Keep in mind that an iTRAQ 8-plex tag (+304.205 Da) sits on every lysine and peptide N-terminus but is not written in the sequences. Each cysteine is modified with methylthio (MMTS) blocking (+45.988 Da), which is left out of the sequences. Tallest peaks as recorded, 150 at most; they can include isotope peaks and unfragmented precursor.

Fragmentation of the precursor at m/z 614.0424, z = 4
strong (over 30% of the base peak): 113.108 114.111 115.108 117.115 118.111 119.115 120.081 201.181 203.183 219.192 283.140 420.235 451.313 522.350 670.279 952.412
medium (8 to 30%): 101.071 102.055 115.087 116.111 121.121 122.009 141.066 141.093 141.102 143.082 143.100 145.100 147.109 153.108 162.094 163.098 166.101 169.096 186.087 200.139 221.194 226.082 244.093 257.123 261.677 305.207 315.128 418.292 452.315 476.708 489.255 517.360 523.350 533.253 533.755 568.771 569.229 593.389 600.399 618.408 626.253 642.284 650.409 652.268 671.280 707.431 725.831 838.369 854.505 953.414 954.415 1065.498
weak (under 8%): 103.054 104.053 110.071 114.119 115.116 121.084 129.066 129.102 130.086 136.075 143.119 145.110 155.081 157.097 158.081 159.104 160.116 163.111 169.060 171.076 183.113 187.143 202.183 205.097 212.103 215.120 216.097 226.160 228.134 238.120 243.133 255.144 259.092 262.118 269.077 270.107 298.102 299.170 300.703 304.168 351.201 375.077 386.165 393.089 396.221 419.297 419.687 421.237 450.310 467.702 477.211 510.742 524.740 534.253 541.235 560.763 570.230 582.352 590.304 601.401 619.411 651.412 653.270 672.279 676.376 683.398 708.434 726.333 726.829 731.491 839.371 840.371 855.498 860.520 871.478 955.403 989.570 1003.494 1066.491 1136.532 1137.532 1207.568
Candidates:
1. DCTPANIAANECFGGAAK (confidence 0.99)
Mods: only the fixed ones
Precursor error: -2.6 ppm
Matched intensity: 56%
Bonds covered: 15 of 17
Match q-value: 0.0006
Observed mass: 2452.140 Da
Residues whose order the peaks leave open: P4-A5, N10-E11
Annotated peaks: y1 = 451.313, y1 2+ = 226.160, y2 = 522.350, y2 2+ = 261.677, y3 = 593.389, y4 = 650.409, y5 = 707.431, y6 = 854.505, y7 = 1003.494, b1 = 420.235, b2 = 569.229, b3 = 670.279, b5 = 838.369, b6 = 952.412, b7 = 1065.498, b8 = 1136.532, b9 = 1207.568, b3-H2O = 652.268, a2 = 541.235, a3 = 642.284, internal GGA = 186.087, internal AAN = 257.123, internal FGG = 262.118, internal PAN = 283.140, internal ANI = 299.170, internal ANE = 315.128, internal NEC-H2O = 375.077, internal AANE = 386.165, internal NEC = 393.089, internal PANI = 396.221, imm(E) = 102.055, tag reporter = 113.108, tag reporter = 114.111, tag reporter = 114.119, tag reporter = 115.108, tag reporter = 115.116, tag reporter = 116.111, tag reporter = 117.115, tag reporter = 118.111, tag reporter = 119.115, tag reporter = 121.121, b1 M+1 = 421.237, y1 M+1 = 452.315, y2 M+1 = 523.350, b2 M+1 = 570.230, y4 M+1 = 651.412, b3-H2O M+1 = 653.270, b3 M+1 = 671.280, b3 M+2 = 672.279, y5 M+1 = 708.434, b5 M+1 = 839.371, b5 M+2 = 840.371, b6 M+1 = 953.414, b6 M+2 = 954.415, b8 M+1 = 1137.532

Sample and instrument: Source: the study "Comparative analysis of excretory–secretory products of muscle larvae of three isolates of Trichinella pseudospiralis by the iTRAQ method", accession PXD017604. Sample source (organism): Trichinella pseudospiralis. Conditions of this sample: material: excretory-secretory products of muscle larvae; time: muscle larva stage; isolates mixed: USA, Australia, Russia (2 channels each). Proteins were proteolysed with trypsin. Measured on Q Exactive.